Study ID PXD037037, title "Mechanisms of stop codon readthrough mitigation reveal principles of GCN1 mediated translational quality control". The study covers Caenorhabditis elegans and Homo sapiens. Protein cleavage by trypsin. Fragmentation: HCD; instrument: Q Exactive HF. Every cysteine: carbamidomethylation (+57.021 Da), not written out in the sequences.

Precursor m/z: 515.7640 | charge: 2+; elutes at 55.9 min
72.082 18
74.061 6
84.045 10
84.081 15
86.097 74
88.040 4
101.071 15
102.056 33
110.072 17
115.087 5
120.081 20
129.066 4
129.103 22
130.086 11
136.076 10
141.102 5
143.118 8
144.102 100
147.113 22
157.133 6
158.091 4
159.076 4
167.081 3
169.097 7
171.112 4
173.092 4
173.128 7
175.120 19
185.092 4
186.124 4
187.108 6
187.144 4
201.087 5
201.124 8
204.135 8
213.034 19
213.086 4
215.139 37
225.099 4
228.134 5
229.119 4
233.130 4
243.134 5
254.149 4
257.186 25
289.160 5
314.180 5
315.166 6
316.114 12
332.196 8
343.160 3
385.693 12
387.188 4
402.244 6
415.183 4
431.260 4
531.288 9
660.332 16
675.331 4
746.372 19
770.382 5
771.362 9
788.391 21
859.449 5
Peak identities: 84.045 E-H2O immonium, 86.097 L/I immonium, 101.071 a(1), 102.056 E immonium, 158.091 y(1)-NH3, 175.120 y(1), 289.160 y(2), 402.244 y(3), 531.288 y(4), 660.332 y(5)
Likeliest peptide: QELEELNR
Certainty: fairly confident
Elemental formula: C42H71N13O17
Precursor mass error: +4.2 ppm
Explained intensity: 25%